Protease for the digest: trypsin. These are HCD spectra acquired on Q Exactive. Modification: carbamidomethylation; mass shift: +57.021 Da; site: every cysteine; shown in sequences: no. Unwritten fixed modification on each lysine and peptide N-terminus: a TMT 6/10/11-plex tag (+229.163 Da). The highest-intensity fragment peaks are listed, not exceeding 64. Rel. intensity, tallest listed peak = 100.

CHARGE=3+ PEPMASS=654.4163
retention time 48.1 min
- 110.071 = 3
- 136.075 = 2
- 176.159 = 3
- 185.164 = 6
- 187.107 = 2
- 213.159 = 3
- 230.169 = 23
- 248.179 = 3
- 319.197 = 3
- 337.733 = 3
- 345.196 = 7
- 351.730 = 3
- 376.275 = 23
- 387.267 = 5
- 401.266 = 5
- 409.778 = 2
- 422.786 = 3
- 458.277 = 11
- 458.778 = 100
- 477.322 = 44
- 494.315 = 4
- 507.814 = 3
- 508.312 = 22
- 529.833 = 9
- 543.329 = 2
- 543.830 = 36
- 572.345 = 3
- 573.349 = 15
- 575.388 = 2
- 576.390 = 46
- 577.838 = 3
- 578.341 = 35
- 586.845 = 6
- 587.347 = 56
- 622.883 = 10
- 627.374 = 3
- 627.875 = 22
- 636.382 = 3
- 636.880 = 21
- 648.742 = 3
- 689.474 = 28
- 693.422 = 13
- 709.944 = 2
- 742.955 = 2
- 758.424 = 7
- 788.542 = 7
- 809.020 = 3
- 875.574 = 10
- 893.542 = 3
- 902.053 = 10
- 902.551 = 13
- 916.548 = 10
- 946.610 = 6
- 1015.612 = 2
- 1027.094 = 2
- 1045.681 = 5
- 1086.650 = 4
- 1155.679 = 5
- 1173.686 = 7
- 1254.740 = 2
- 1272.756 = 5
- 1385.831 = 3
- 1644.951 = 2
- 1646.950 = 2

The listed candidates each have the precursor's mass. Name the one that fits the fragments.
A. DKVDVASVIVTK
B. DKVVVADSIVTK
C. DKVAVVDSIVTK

Choose A, DKVDVASVIVTK. Matched b and y ions: 25 for A, 13 for B and 13 for C.

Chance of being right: 0.99
What each peak is: 458.778 -> b4++ | 587.347 -> b7++ | 576.390 -> y3 | 477.322 -> y2 | 543.830 -> b6++ | 578.341 -> b7-H2O++ | 689.474 -> y4 | 230.169 -> cleaved tag | 376.275 -> y1 | 627.875 -> b8-H2O++ | 508.312 -> b5++ | 636.880 -> b8++ | 693.422 -> b9++ | 875.574 -> y6 | 916.548 -> b4 | 345.196 -> b1 | 1173.686 -> b7 | 788.542 -> y5 | 946.610 -> y7 | 185.164 -> internal-VI-CO | 1155.679 -> b7-H2O | 401.266 -> b3++ | 1045.681 -> y8 | 1272.756 -> b8 | 1086.650 -> b6 | 809.020 -> y11++ | 351.730 -> b2++ | 572.345 -> y9-NH3++ | 648.742 -> prec-NH3+++ | 213.159 -> internal-VI | 1385.831 -> b9 | 1254.740 -> b8-H2O | 742.955 -> b10++ | 187.107 -> internal-SV | 1015.612 -> b5